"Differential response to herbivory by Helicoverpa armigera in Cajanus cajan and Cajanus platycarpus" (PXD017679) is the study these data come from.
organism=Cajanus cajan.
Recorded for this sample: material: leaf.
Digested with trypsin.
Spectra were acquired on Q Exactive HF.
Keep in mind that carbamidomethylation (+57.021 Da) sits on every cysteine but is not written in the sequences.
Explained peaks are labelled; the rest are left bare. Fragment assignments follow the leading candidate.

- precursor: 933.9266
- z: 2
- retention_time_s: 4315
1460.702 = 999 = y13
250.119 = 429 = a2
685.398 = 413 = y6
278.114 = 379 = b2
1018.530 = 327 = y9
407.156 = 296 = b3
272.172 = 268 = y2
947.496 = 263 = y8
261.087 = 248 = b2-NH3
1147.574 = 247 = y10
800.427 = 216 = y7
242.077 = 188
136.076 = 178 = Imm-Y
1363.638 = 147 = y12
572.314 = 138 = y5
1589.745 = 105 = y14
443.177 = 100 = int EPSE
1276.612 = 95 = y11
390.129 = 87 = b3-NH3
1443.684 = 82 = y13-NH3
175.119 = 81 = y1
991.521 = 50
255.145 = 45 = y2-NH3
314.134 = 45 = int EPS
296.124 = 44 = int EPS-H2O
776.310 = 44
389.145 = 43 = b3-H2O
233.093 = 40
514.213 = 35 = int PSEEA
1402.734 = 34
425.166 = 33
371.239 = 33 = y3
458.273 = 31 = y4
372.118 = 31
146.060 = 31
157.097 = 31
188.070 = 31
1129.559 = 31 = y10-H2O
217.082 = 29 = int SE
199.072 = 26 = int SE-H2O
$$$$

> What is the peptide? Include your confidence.
NYEPSEEAFDINSVPR 99%

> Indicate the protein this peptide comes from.
Coatomer subunit gamma (KK1_012349, A0A151TG92), residues 587 to 602.

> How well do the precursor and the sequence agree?
Expected m/z 933.9289; deviation -2.4 ppm.

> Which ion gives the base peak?
m/z 1460.702 represents y13, namely the last 13 residues (PSEEAFDINSVPR), charge 1+.

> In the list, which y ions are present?
y1, y2, y3, y4, y5, y6, y7, y8, y9, y10, y11, y12, y13 and y14.